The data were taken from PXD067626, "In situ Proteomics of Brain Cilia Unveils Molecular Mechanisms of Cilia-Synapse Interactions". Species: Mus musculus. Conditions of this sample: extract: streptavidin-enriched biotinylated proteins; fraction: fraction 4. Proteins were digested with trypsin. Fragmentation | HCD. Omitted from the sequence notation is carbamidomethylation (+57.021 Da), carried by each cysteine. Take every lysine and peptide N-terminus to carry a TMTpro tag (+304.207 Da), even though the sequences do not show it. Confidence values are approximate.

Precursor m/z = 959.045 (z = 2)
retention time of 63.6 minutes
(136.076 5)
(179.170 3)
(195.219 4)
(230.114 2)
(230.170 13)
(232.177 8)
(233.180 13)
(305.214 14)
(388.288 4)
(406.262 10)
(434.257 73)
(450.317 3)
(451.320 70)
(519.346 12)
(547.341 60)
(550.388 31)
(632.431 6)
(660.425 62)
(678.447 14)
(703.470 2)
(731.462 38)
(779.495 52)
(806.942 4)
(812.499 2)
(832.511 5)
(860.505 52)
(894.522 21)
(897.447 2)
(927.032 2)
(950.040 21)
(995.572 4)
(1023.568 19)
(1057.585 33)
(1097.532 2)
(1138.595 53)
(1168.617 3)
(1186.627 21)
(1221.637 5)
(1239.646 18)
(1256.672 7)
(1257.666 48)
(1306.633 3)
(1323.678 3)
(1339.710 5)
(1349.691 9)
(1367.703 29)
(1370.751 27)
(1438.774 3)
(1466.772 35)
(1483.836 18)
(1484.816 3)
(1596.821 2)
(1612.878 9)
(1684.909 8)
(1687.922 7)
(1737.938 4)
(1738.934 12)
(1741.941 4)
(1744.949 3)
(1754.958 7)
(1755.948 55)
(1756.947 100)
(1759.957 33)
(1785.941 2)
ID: EIIAEYDTQVK, 99%
Mods: only the fixed ones
Molecular formula: C74[13C]14H143N15[15N]4O27
Backbone bonds with an ion: 10 of 10
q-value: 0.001
Protein match: SLIT-ROBO Rho GTPase-activating protein 2 (Srgap2, Q91Z67)
Taxon: Mus musculus
Measured neutral mass: 1916.075 Da
Residues the ladder does not order: none
Peak labels: {"451.32": "y1+", "550.39": "y2+", "678.45": "y3+", "779.50": "y4+", "894.52": "y5+", "1057.59": "y6+", "1186.63": "y7+", "1257.67": "y8+", "1370.75": "y9+", "1483.84": "y10+", "434.26": "b1+", "547.34": "b2+", "660.43": "b3+", "731.46": "b4+", "860.51": "b5+", "1023.57": "b6+", "1138.60": "b7+", "1239.65": "b8+", "1367.70": "b9+", "1466.77": "b10+", "1168.62": "y7-H2O+", "1221.64": "b8-H2O+", "1349.69": "b9-H2O+", "406.26": "a1+", "519.35": "a2+", "632.43": "a3+", "703.47": "a4+", "832.51": "a5+", "995.57": "a6+", "1339.71": "a9+", "1438.77": "a10+", "950.04": "parent-H2O++", "230.11": "int. TQ", "136.08": "imm(Y)", "305.21": "whole tag"}